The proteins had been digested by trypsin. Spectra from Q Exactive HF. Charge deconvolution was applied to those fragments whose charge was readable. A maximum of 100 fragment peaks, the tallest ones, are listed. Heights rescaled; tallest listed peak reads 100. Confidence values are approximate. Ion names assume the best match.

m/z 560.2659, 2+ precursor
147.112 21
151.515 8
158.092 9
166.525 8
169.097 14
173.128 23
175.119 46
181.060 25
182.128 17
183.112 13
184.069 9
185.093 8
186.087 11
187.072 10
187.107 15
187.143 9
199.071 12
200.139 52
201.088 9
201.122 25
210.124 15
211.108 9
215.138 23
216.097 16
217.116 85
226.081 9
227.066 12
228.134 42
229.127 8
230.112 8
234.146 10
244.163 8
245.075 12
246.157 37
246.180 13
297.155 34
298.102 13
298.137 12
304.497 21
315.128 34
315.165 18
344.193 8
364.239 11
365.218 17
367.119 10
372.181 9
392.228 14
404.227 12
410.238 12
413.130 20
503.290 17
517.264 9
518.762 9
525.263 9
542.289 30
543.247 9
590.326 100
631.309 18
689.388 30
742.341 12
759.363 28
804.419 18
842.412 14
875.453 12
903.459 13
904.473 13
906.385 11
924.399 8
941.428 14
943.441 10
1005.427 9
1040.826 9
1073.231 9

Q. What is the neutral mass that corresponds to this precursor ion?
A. It is 1118.517 Da, since (m/z − 1.00728) × 2 gives that value.

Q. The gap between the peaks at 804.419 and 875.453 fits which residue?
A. The peaks are 71.034 apart, matching alanine (A) with residue mass 71.037.

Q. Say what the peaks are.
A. 175.119 y1; 404.227 y3; 503.290 y4; 590.326 y5; 689.388 y6; 804.419 y7; 875.453 y8; 245.075 b2; 158.092 y1-NH3; 227.066 b2-H2O; 298.102 b3-H2O; 413.130 b4-H2O

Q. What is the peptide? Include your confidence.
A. {"EDADVSVTQR": "high"}

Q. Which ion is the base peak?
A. m/z 590.326 = y5; the last 5 residues (SVTQR), charge 1+.

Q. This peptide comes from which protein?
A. Fanconi anemia group I protein (FANCI, Q9NVI1), residues 945 to 954.